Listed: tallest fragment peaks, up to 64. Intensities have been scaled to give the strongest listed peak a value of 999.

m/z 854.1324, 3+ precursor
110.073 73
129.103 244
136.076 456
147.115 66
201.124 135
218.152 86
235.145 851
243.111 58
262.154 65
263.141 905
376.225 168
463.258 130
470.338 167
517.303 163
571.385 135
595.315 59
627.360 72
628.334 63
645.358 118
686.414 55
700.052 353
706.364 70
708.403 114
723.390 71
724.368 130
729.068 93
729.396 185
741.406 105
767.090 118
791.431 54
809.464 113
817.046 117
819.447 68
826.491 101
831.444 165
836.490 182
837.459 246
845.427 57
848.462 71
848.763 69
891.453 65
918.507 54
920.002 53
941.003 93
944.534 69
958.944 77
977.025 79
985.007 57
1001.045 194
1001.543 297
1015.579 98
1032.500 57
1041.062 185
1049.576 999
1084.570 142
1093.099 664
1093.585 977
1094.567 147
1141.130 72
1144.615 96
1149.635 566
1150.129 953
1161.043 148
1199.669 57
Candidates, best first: {"YVISPPLRPAGHQEALWQGLEAK": "confident, 99%"}
Modified residues: none | Calculated mass: 2559.3598 Da | Matched intensity: 66% | Bond coverage: 12 of 22 | From protein: Amidohydrolase family (DEACI_0287, A0A8S0Y4I6) | Residues: 285-307 | Measured neutral mass: 2559.375 Da | Stretches of unproven order: Y1-V2, P6-Q13, G19-E21
Explained peaks: 1049.576 (y19++) | 1150.129 (y21++ 13C) | 263.141 (b2) | 235.145 (a2) | 1093.099 (y20++) | 1149.635 (y21++) | 136.076 (immonium Y) | 1001.543 (y18++ 13C) | 129.103 (y1-H2O) | 1001.045 (y18++) | 1041.062 (y19-NH3++) | 729.396 (y20+++ 13C) | 376.225 (b3) | 831.444 (y7) | 517.303 (y5) | 1084.570 (y20-NH3++) | 201.124 (y2-NH3) | 463.258 (b4) | 645.358 (y6) | 1015.579 (y9) | 1144.615 (y10) | 729.068 (y20+++) | 218.152 (y2) | 110.073 (immonium H) | 627.360 (y6-H2O) | 1141.130 (y21-NH3++) | 848.462 (p-NH3+++) | 944.534 (y8) | 147.115 (y1) | 628.334 (y6-NH3)

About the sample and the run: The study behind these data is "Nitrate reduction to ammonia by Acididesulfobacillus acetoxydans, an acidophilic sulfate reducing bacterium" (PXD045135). Species of origin: Acididesulfobacillus acetoxydans. Conditions of this sample: strain: DSM 29876; material: cells; medium: anoxic basal medium with glycerol and yeast extract; time: mid-exponential phase; treatment: nitrate as electron acceptor (20 mM nitrate). Protease: trypsin. These are HCD spectra acquired on Orbitrap Exploris 480.